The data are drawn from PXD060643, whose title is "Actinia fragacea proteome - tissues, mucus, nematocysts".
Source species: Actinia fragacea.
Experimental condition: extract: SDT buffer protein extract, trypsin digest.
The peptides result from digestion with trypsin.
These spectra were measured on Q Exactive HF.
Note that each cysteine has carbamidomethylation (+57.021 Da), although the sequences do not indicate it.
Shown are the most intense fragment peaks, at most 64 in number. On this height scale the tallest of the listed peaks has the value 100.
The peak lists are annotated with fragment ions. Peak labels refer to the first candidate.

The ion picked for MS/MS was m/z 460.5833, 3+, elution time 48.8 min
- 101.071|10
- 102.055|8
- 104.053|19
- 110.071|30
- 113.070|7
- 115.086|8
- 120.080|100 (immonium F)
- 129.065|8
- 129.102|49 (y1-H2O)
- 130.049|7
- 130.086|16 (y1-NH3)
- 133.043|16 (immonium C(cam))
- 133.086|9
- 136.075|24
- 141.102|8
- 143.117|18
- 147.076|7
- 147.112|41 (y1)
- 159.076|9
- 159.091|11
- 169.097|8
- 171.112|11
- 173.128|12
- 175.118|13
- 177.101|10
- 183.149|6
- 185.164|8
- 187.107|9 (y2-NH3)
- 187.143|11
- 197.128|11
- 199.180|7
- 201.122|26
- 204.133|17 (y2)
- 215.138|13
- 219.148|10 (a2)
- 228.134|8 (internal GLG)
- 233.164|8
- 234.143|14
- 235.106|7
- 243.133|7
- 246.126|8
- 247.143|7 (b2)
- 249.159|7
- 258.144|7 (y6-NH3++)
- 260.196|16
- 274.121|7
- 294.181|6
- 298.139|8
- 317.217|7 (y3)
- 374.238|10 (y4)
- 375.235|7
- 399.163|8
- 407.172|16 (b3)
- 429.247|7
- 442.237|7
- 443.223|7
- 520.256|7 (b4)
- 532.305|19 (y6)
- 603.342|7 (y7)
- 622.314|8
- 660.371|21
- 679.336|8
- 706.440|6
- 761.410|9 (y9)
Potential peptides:
1. FVCLVTGAASGLGK [confident]
Mods: only the fixed ones; Formula: C61H102N16O18S; Precursor mass error: +0.1 ppm; Protein: 3-hydroxyacyl-CoA dehydrogenase type-2 (LOC116304314, A0A6P8ISE0); Stretches of unproven order: F1-V2, T6-G7, A9-S10